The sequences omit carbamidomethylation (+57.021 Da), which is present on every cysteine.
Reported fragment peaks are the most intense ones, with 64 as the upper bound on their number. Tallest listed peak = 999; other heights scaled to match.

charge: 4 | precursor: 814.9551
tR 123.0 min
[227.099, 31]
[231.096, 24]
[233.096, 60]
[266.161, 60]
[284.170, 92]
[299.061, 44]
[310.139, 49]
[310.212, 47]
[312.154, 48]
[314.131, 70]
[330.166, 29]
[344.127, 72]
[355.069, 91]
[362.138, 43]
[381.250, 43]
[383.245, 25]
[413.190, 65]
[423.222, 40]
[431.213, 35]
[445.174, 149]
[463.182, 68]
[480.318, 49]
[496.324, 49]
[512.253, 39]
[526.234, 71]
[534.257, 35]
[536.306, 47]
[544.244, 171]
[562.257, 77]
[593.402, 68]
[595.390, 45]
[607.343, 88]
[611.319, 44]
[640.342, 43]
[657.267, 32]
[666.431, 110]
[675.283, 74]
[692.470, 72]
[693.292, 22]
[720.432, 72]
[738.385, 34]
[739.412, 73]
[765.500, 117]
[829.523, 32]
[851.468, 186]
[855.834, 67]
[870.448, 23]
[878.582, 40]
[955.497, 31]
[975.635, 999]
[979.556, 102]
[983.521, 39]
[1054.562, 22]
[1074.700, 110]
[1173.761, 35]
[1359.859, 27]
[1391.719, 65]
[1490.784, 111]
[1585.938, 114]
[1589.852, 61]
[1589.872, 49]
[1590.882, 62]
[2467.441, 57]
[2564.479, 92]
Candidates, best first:
1) MTETVMPPDLLALMKPEWVVPLVAVLVHK: 0.99
Modifications: none; Elemental formula: C152H250N34O38S3; Monoisotopic mass: 3255.7837 Da; Error: +2.3 ppm; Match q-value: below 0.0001; Organism: Sordaria macrospora
Fragment annotation:
- 231.096: int(TE)
- 233.096: b2
- 266.161: y2-H2O
- 284.170: y2
- 310.139: int(PPD)
- 310.212: int(VPL)
- 312.154: int(ETV-H2O)
- 330.166: int(ETV)
- 344.127: b3-H2O
- 362.138: b3
- 381.250: int(PLVA)
- 383.245: y3
- 423.222: int(PPDL)
- 431.213: int(TETV)
- 445.174: b4-H2O
- 463.182: b4
- 480.318: int(PLVAV)
- 496.324: y4
- 512.253: int(PEWV)
- 534.257: a5
- 536.306: int(PPDLL)
- 544.244: b5-H2O
- 562.257: b5
- 593.402: int(PLVAVL)
- 595.390: y5
- 607.343: int(PPDLLA)
- 611.319: int(PEWVV)
- 666.431: y6
- 675.283: b6-H2O
- 693.292: b6
- 765.500: y7
- 878.582: y8
- 975.635: y9
- 1074.700: y10
- 1173.761: y11
- 1359.859: y12
- 1585.938: y14
- 2467.441: y22
- 2564.479: y23

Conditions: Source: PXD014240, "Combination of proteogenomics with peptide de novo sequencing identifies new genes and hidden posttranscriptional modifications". The sample was taken from Sordaria macrospora. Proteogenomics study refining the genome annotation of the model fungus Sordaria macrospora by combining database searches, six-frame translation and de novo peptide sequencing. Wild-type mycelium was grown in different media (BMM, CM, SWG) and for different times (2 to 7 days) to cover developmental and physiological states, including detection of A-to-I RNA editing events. Sample details: strain: R19027 (wild type); genotype: wild type; genome: PRJNA391581; material: mycelium; time: 7 days; medium: BMM liquid medium; method: trypsin digestion, pH 8. The digest was prepared with trypsin.